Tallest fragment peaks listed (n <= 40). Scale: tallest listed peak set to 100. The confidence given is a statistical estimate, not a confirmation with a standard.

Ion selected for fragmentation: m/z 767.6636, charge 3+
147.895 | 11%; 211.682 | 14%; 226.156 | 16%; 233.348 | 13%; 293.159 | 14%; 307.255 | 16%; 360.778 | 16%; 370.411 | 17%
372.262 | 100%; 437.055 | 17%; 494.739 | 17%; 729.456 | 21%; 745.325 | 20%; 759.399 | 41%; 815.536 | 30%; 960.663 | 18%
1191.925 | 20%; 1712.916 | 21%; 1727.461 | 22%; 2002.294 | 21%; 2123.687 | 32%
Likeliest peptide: [Gln->pyro-Glu]-QKANEEDEQEEGGDGASGDPKK
Est. probability: 60%
Other contenders: none of these, 40%
Measured neutral mass: 2299.969 Da
Annotated peaks: y3 (372.26), y8 (759.40), y11²⁺ (494.74), b3-H2O (293.16)

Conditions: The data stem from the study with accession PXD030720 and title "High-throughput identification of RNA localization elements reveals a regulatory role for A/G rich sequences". Biological source: Mus musculus. Cleavage enzyme: trypsin. Note that the instrument was Q Exactive HF. These are deconvoluted peaks, so an ion of higher charge, the precursor included, can appear at its 1+ m/z.